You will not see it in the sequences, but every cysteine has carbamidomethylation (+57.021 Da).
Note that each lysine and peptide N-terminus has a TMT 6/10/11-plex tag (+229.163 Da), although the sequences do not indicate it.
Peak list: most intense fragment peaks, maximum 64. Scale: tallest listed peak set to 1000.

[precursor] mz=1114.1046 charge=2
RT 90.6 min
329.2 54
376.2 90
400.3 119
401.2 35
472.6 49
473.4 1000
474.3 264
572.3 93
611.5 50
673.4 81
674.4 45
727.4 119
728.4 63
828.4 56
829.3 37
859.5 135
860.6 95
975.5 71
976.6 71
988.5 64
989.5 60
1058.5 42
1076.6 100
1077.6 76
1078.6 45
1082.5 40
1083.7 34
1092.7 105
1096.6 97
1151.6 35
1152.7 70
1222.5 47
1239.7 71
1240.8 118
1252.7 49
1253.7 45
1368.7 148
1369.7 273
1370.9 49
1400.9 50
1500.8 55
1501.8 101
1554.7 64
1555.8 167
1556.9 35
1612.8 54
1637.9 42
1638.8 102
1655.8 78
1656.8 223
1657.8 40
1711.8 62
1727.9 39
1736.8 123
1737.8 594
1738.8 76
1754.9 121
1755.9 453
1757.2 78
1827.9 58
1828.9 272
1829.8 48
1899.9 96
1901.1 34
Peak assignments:
376.2  y1 +K
473.4  y2 +P
572.3  y3 +V
673.4  y4 +T
859.5  y5 +W
988.5  y6 +E
1151.6  y7 +Y
1252.7  y8 +T
1500.8  y10 +TF
1827.9  y13 +PTE
329.2  b1 +V
400.3  b2 +A
727.4  b5 +PTE
828.4  b6 +T
975.5  b7 +F
1076.6  b8 +T
1239.7  b9 +Y
1368.7  b10 +E
1554.7  b11 +W
1655.8  b12 +T
1754.9  b13 +V
1612.8  y11-NH3
1058.5  b8-H2O
1637.9  b12-H2O
1638.8  b12-NH3
1736.8  b13-H2O
1737.8  b13-NH3
401.2  b2+i
474.3  y2+i
674.4  y4+i
728.4  b5+i
829.3  b6+i
860.6  y5+i
1077.6  b8+i
1253.7  y8+i
1738.8  b13-NH3+i
Best candidate: VAPTETFTYEWTVPK (confident)
Share of listed intensity explained: 61% | Bond coverage: 12 of 14 | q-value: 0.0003 | Protein: Ceruloplasmin (CP, P00450) | Protein positions: 509-523 | Taxon: Homo sapiens | Measured neutral mass: 2226.195 Da | Order not shown by the fragments: P3-E5

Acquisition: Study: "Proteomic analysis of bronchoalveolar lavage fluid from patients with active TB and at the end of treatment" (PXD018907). organism=Homo sapiens. Conditions of this sample: material: bronchoalveolar lavage fluid supernatant; mixed groups: active TB pretreatment and end of treatment in one TMT set; extract: albumin and IgG depleted, C18 StageTip fractionated peptides; fraction: fraction 5. Proteins were cut into peptides with trypsin. These are CID spectra acquired on Orbitrap Fusion Lumos. Expect fragment mass errors of up to 0.5 m/z.